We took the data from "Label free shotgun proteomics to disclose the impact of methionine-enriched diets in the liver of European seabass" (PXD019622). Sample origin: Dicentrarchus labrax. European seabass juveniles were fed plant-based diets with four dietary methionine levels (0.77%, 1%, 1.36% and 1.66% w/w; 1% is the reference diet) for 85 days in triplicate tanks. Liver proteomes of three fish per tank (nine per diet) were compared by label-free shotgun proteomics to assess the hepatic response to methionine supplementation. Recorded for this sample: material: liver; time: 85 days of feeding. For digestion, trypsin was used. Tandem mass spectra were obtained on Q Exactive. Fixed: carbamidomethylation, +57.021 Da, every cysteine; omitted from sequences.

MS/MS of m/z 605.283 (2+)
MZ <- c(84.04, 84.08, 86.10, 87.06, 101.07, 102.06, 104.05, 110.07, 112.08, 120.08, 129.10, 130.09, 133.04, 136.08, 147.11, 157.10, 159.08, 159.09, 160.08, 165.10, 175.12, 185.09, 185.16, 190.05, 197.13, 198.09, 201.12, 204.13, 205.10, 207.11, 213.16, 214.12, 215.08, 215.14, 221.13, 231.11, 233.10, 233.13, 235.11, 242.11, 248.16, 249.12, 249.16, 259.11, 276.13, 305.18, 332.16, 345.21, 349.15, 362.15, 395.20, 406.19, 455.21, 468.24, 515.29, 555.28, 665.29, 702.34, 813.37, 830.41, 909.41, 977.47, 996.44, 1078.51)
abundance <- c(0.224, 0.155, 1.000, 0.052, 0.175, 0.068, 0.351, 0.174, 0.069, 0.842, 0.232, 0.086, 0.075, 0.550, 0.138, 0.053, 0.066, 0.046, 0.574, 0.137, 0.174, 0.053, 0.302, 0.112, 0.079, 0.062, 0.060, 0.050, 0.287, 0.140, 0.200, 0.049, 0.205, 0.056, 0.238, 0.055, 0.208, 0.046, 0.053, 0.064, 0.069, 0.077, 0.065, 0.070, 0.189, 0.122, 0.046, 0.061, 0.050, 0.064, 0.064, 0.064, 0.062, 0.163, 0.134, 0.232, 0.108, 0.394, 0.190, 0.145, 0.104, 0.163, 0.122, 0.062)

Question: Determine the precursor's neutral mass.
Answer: 1208.551 Da, from (m/z − 1.00728) × 2.

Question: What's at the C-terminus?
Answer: K, lysine.

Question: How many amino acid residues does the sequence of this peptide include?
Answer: The peptide is 10 residues long.

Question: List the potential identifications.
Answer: MTFQFSYGTK (near certain, 99%)

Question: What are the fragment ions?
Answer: 120.08 -> imm(F), 136.08 -> imm(Y), 702.34 -> y6, 104.05 -> imm(M), 205.10 -> a2, 221.13 -> internal-TF-CO, 555.28 -> y5, 129.10 -> y1-H2O, 84.04 -> imm(Q-NH3), 233.10 -> b2, 215.08 -> b2-H2O, 813.37 -> y7-NH3, 276.13 -> internal-FQ, 101.07 -> imm(Q), 468.24 -> y4, 977.47 -> y8, 84.08 -> imm(K-NH3), 830.41 -> y7, 207.11 -> internal-FS-CO, 147.11 -> y1, 305.18 -> y3, 130.09 -> y1-NH3, 249.12 -> internal-TF, 248.16 -> y2, 159.08 -> internal-GT, 362.15 -> b3-H2O, 1078.51 -> y9, 231.11 -> internal-TF-H2O, 235.11 -> internal-FS

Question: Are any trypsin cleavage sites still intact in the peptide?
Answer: It has none.

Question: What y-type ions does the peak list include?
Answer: y1, y2, y3, y4, y5, y6, y7, y8 and y9.

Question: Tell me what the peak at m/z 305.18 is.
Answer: m/z 305.18 is due to y3, that is, the last 3 residues (GTK), charge 1+.